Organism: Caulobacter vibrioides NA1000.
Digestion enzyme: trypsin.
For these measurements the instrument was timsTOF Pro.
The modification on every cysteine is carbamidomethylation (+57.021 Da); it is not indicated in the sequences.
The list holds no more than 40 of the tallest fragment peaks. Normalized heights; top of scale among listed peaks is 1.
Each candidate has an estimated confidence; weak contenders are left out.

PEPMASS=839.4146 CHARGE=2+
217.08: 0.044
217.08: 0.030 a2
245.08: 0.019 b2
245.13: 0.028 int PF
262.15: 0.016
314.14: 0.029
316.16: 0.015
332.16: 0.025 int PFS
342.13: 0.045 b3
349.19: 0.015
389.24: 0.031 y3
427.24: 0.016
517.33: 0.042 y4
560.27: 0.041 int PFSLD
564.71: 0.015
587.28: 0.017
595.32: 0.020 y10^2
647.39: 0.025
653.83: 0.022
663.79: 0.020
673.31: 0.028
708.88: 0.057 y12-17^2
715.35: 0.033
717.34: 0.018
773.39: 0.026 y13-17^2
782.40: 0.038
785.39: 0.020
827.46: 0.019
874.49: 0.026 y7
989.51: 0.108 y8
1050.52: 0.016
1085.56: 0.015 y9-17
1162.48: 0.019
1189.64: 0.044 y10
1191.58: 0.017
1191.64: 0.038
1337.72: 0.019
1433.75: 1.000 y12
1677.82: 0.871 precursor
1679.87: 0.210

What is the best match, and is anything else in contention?
- DEPFSLDDLEKIEK (confidence 99%)